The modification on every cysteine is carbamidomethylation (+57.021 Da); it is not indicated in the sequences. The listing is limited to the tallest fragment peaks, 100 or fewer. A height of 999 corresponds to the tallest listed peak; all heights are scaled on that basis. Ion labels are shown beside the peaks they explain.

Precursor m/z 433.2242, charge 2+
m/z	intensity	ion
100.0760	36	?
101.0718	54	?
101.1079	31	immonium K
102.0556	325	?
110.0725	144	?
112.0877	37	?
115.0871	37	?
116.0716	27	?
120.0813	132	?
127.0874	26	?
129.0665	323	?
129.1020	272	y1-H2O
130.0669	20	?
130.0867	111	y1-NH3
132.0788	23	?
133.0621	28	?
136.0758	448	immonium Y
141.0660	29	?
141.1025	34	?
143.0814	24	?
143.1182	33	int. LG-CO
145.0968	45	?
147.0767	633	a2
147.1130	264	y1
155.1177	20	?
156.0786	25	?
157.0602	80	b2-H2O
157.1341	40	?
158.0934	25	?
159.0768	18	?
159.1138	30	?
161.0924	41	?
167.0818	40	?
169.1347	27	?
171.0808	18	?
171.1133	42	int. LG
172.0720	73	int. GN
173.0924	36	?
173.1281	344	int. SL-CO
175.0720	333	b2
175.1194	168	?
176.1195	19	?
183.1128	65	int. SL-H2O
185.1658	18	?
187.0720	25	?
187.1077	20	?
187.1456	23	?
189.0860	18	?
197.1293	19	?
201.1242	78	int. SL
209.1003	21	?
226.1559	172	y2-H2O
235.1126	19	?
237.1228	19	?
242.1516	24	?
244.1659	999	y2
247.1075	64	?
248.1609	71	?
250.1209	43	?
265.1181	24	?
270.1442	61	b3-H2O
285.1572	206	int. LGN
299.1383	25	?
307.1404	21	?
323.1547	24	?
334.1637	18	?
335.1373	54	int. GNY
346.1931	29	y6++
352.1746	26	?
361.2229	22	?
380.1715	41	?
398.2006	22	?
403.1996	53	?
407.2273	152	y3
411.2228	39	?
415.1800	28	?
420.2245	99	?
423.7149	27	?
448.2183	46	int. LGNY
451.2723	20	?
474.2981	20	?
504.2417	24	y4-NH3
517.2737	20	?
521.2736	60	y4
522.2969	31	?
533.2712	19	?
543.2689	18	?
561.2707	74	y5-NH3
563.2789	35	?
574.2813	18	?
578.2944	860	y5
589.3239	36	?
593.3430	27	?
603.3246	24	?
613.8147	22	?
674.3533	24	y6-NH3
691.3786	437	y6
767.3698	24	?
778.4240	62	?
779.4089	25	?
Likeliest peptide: SSLGNYPK
ID confidence: confident, 99%
Modified residues: none; Chemical formula: C38H60N10O13; Precursor mass error: -0.3 ppm; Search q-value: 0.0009; Source protein: Transcription factor A, mitochondrial (Tfam, Q91ZW1); Position in protein: 43-50; Species: Rattus norvegicus; Observed mass: 864.434 Da; Cleavage: one end was not made by the enzyme; Stretches of unproven order: none

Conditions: Organism: Rattus norvegicus. Recorded for this sample: material: primary hippocampal neurons, immunoprecipitate; time: 10 days in vitro. Proteolytic enzyme: trypsin. The mass spectrometer used for acquisition was Q Exactive HF-X. Processing: isotope clusters collapsed and converted to charge 1; other peaks left as measured.